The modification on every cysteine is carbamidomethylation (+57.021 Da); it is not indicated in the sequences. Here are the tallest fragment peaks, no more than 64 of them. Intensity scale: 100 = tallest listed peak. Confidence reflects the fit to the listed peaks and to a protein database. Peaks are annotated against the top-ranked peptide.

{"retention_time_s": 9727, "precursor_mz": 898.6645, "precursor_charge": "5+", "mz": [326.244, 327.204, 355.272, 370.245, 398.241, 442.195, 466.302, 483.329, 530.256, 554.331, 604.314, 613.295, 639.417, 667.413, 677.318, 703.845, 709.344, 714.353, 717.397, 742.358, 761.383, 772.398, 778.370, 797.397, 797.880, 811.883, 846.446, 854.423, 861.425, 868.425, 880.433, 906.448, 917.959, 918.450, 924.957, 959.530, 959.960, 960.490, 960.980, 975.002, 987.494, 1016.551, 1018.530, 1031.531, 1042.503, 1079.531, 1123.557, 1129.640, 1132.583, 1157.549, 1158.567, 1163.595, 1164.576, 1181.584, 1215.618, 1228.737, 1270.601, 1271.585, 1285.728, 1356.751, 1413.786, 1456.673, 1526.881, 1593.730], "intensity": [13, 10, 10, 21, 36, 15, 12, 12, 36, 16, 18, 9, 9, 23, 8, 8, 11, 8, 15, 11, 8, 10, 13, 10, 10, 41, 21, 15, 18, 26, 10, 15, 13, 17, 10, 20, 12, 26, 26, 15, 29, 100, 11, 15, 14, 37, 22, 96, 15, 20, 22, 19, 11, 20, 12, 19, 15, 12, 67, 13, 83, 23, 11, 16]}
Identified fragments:
530.256 y4
677.318 y5 +F
778.370 y6 +T
1270.601 y10
1456.673 y11 +W
1593.730 y12 +H
987.494 y16^2
1079.531 y18^2 +PS
1158.567 y20^2 +AS
326.244 b3 +LIV
Candidate peptides:
#1 LIVPGFIDTHIHYPQTDIIASPSPGLLHWLDTYTFPEER, probability 90%
Mods: none
Chemical formula: C211H310N50O59
Share of listed intensity explained: 16%
Cleavages seen: 10 of 38
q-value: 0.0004
Source protein: Guanine deaminase (guaD, Q1LQ01)
Observed mass: 4488.286 Da
Probable co-eluting peptide: LGVIGAGVIGLELGSVWR (2+, m/z 898.53): b8 667.413, y7 846.446, y8 959.530, y9 1016.551, y10 1129.640, y12 1285.728, y14 1413.786

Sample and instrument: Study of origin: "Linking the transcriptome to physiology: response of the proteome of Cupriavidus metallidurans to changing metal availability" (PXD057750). The biological source of the sample is Cupriavidus metallidurans CH34. Conditions of this sample: medium: Tris-buffered mineral salt medium with sodium gluconate. enzyme=trypsin. Fragment spectra were generated by HCD and measured on Orbitrap Exploris 480.